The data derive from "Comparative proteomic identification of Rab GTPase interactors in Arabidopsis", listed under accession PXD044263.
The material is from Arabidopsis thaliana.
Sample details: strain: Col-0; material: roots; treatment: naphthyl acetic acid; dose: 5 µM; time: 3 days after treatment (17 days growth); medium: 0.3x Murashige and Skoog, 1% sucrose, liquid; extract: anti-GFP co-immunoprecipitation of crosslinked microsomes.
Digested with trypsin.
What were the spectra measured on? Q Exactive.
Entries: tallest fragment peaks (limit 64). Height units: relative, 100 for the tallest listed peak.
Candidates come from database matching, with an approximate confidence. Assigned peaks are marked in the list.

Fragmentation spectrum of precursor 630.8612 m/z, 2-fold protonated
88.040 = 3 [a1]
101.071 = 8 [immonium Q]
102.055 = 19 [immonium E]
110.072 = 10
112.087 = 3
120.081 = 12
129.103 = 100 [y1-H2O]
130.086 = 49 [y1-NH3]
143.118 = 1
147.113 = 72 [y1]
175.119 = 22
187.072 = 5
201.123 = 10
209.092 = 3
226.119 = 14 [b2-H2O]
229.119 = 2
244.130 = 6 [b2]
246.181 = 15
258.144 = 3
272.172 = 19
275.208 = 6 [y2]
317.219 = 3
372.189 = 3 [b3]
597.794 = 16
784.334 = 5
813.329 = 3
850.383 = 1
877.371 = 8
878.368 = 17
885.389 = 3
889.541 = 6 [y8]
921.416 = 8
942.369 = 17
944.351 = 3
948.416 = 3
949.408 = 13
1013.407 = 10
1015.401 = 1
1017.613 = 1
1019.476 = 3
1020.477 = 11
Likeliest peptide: DKQSVVESIKK
Match confidence: 0.90
Mods: none | Molecular formula: C54H97N15O19 | Cleavages seen: 4 of 10 | Observed mass: 1259.708 Da